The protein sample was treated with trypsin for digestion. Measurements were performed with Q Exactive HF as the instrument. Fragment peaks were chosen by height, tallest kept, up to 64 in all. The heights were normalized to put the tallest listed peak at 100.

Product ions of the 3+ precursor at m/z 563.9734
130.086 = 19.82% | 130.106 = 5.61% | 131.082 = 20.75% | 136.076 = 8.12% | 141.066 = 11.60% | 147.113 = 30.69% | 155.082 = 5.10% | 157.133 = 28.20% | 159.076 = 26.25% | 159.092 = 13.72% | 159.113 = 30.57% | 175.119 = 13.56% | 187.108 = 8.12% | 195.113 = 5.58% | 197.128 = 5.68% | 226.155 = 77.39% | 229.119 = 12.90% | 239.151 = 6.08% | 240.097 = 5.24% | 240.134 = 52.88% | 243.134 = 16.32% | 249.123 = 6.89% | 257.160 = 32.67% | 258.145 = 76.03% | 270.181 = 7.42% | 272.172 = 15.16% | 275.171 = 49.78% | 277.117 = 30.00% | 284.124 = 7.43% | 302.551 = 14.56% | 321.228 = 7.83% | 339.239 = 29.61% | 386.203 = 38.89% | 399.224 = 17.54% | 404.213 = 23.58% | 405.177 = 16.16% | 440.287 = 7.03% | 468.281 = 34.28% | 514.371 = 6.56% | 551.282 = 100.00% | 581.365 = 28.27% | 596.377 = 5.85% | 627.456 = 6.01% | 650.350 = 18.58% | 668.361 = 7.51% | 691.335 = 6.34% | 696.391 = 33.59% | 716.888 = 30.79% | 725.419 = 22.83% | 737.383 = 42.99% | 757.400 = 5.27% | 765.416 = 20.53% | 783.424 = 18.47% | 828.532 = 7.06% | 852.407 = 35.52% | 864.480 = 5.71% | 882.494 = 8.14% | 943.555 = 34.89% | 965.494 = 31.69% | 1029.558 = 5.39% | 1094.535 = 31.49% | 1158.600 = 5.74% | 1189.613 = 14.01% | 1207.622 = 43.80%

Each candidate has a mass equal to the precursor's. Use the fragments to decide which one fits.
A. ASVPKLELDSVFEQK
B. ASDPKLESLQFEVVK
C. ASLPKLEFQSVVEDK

A
How many b and y ions match? 16 for A, 2 for B and 2 for C.

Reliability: 0.99
Peak assignments: 130.086 (y(1)-NH3+); 131.082 (a(2)+); 141.066 (b(2)-H2O+); 147.113 (y(1)+); 159.076 (b(2)+); 159.113 (int. SV-CO); 187.108 (int. SV); 197.128 (int. VP); 226.155 (int. PK); 229.119 (int. LD); 240.134 (b(3)-H2O+); 243.134 (int. LE); 249.123 (int. FE-CO); 257.160 (y(2)-H2O+); 258.145 (b(3)+); 275.171 (y(2)+); 277.117 (int. FE); 339.239 (int. PKL); 386.203 (y(3)-H2O+); 404.213 (y(3)+); 405.177 (int. FEQ); 468.281 (int. PKLE); 551.282 (y(4)+); 581.365 (int. PKLEL); 596.377 (b(6)+); 650.350 (y(5)+); 668.361 (y(11)++); 696.391 (int. PKLELD); 716.888 (y(12)++); 725.419 (b(7)+); 737.383 (y(6)+); 852.407 (y(7)+); 965.494 (y(8)+); 1094.535 (y(9)+); 1189.613 (y(10)-H2O+); 1207.622 (y(10)+)